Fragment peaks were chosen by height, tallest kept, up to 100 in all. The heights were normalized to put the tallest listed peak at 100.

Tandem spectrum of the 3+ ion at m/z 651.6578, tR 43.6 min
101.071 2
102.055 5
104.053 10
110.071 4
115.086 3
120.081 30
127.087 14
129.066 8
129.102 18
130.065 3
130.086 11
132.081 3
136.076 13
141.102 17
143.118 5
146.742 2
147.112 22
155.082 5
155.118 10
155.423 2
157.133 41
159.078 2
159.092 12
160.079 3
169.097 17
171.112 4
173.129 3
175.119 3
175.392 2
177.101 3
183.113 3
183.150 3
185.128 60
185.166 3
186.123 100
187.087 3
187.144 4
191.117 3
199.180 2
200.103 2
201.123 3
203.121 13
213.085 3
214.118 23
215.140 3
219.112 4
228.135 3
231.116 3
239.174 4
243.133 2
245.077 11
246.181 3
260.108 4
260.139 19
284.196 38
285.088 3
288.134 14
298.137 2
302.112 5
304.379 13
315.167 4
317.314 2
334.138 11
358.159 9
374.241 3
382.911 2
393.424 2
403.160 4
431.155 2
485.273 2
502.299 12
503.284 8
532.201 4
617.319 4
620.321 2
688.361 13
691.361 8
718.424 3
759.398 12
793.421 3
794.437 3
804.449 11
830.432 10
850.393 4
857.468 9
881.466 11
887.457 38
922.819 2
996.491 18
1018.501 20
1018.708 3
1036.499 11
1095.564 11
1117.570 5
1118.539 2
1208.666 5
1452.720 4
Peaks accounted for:
ion	m/z
imm Q	101.071
imm E	102.055
y1-H2O	129.102
y1-NH3	130.086
imm Y	136.076
y1	147.112
imm W	159.092
a2	186.123
b2	214.118
y2	246.181
b3-NH3	298.137
b3	315.167
int(DEL)	358.159
y3	374.241
int(TWD)	403.160
int(WDE)	431.155
y4-H2O	485.273
y4	503.284
int(TWDE)	532.201
y6	794.437
y7	881.466
y8	996.491
y9	1095.564
y10	1208.666
y12	1452.720
Best match: NVTWDELVDSYKEQVK (0.99)
Modified residues: none
Elemental formula: C87H133N21O30
Intensity explained: 33%
Cleavages seen: 12 of 15
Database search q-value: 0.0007
Protein match: methionine synthase (PCOR1329_LOCUS39887, A0ABN9TKH3)
Residues: 58-73
Probably mixed in: AIVMGAAADGNALK/2 at m/z 651.35, with b2 185.128, b3 284.196, y5 502.299, y6 617.319, y7 688.361, y8 759.398, y9 830.432, y10 887.457, y11 1018.501, y12 1117.570

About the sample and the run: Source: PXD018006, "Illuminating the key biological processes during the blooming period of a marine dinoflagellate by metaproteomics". The sample under study is from Prorocentrum donghaiense. Conditions of this sample: material: cells (field phytoplankton); setting: coastal sea, dinoflagellate bloom area; extract: tryptic peptides, high-pH reversed-phase fraction. Cleavage enzyme: trypsin. Instrument and fragmentation method: Q Exactive HF, HCD.